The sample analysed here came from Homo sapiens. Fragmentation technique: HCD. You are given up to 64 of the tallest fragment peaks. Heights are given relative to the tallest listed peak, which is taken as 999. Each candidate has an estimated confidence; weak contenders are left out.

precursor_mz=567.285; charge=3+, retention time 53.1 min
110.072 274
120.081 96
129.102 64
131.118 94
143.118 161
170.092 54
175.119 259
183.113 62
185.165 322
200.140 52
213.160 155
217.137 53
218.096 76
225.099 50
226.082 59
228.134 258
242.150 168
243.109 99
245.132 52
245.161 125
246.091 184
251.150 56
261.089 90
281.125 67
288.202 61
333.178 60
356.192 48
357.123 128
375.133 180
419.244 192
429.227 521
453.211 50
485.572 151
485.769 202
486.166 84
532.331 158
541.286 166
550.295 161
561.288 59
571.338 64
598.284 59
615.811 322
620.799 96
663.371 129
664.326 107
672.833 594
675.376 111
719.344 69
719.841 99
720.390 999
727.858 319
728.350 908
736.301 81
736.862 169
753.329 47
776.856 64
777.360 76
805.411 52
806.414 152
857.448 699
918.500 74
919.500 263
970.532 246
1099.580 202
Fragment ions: 110.072: Imm-H, 175.119: y1, 200.140: a3, 217.137: MI-CO internal, 218.096: NM-CO internal, 228.134: b3, 242.150: LQ internal, 243.109: QN internal, 245.132: MI internal, 246.091: NM internal, 251.150: LH internal, 261.089: ME internal, 288.202: y2, 356.192: b4, 357.123: NME-H2O internal, 375.133: NME internal, 419.244: y3, 429.227: y7^2+, 453.211: b5-NH3, 485.769: y8^2+, 532.331: y4, 541.286: y9-H2O^2+, 550.295: y9^2+, 561.288: parent-H2O^3+, 615.811: y10^2+, 663.371: y5, 672.833: y11^2+, 720.390: y6, 727.858: y12-H2O^2+, 728.350: y12-NH3^2+, 736.862: y12^2+, 857.448: y7, 970.532: y8, 1099.580: y9
First choice: GGLQNMELHGMIMLR
Conf.: 99%
Mods: none
Intensity explained: 73%
Backbone bonds with an ion: 12 of 14
Precursor neutral mass: 1698.833 Da
Residues the ladder does not order: G1-L3